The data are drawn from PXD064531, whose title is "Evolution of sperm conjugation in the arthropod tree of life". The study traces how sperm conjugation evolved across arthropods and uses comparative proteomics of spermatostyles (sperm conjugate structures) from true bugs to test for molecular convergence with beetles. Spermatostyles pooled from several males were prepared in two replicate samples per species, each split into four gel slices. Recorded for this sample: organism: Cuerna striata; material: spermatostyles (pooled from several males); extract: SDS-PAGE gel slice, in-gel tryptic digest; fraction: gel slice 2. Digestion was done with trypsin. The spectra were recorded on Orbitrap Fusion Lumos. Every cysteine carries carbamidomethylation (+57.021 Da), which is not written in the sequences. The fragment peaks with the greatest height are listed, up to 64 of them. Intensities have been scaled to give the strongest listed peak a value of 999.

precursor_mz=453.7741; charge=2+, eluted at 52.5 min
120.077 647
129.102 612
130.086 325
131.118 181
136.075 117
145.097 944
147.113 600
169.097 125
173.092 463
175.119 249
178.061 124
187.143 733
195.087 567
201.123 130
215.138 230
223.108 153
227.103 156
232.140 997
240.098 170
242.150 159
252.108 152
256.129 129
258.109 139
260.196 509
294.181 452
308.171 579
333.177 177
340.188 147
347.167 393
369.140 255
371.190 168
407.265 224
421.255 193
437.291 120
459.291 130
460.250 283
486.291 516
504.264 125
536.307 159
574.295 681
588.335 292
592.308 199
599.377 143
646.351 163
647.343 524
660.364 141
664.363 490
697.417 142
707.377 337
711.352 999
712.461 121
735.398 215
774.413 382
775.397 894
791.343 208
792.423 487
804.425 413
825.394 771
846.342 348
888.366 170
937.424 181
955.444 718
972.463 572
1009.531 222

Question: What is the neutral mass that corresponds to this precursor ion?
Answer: That works out to 905.534 Da: (m/z − 1.00728) × 2.

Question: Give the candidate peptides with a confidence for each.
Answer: GHLIPEIK
Estimated probability: 0.99
Not ruled out: -

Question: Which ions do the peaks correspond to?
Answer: {"129.10": "y1-H2O+", "130.09": "y1-NH3+", "147.11": "y1+", "195.09": "b2+", "260.20": "y2+", "308.17": "b3+", "421.26": "b4+", "486.29": "y4+", "599.38": "y5+", "647.34": "b6+", "712.46": "y6+"}